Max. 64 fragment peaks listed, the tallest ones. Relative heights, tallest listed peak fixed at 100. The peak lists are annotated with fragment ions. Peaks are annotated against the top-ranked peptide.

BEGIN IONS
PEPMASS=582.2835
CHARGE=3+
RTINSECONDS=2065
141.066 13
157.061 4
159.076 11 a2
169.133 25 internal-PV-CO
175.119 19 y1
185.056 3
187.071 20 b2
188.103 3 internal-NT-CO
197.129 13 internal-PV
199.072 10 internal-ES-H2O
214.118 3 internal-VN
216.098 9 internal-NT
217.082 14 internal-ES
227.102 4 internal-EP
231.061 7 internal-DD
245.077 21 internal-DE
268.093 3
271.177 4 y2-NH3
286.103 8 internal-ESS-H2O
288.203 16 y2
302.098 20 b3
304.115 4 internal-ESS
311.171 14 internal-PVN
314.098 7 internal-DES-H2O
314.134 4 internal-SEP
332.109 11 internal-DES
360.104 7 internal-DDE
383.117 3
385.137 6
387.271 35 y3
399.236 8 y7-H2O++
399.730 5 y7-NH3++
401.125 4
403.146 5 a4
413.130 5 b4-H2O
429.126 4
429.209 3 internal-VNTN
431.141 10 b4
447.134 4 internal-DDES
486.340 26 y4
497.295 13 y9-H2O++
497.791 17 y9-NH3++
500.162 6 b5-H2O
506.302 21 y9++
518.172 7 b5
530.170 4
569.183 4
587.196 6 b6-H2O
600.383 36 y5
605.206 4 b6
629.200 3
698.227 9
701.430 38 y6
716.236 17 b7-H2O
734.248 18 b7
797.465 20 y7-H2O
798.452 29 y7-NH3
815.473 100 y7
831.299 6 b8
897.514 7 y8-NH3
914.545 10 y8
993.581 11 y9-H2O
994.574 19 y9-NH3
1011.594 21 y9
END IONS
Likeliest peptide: ADDESSEPVNTNVVLR (near certain)
Modifications: none
Theoretical neutral mass: 1743.8275 Da
Mass error: +0.7 ppm
Explained intensity: 93%
Backbone bonds with an ion: 14 of 15
From protein: Neuronal acetylcholine receptor subunit alpha-9 (CHRNA9, Q9UGM1)

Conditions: The sample originates from Homo sapiens. The proteins had been digested by trypsin. Fragmentation was carried out by HCD.